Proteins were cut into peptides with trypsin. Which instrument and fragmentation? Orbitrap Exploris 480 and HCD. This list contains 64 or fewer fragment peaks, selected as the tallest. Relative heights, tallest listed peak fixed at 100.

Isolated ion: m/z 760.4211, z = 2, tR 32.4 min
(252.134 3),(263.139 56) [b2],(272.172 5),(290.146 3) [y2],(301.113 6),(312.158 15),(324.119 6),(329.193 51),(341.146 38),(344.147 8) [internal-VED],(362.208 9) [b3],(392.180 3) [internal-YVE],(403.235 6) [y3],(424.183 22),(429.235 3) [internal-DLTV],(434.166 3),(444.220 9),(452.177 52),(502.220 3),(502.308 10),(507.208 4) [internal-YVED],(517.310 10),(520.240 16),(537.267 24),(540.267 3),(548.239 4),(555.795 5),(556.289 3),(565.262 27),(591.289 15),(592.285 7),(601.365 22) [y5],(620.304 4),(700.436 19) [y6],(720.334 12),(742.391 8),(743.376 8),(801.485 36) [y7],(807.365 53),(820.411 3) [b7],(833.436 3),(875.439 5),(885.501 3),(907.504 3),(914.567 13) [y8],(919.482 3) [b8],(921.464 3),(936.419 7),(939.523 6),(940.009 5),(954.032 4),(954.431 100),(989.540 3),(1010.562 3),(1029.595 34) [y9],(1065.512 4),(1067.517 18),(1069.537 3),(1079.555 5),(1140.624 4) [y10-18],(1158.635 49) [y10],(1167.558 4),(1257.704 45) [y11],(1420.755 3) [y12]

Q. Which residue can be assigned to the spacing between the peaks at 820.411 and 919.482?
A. Observed 99.071, residue mass 99.068, matched to valine (V).

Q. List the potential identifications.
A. VYVEDLTVVVLDR (very strong, 99%)

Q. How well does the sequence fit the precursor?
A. Calculated m/z: 760.4220; error: -1.1 ppm.

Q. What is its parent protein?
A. Fructose-1,6-bisphosphatase (BHS09_21945, A0AAE6KTJ3), residues 154 to 166 (not unique: other genes encoding it, 1).